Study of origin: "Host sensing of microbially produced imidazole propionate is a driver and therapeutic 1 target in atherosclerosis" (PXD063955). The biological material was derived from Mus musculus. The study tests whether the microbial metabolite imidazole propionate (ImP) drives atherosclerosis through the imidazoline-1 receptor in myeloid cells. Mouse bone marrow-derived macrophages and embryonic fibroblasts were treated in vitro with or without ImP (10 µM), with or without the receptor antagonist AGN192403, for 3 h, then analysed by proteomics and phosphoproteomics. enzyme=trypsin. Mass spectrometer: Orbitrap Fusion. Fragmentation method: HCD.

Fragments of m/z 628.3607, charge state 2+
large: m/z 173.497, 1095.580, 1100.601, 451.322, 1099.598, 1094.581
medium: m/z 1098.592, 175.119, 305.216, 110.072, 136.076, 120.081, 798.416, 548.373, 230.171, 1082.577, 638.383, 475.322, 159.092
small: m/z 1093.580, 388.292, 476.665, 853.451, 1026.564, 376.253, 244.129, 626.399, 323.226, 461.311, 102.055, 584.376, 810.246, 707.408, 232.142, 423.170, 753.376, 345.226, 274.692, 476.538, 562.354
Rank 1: (tmtpro)-AVYC(cam)IIGR
Probability correct: 99%
Modifications: a TMTpro tag on the N-terminus and carbamidomethylation on C4
Elemental formula: C50[13C]7H95N13[15N]2O14S
Share of listed intensity explained: 18%
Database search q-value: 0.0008
Protein match: Nuclear pore complex protein Nup93 (Nup93, Q8BJ71)
Species: Mus musculus
Order taken from the database: none
Ion assignments:
175.12,y1+
232.14,y2+
345.23,y3+
376.25,b1+
475.32,b2+
638.38,b3+
798.42,b4+
136.08,imm. Y
305.22,whole tag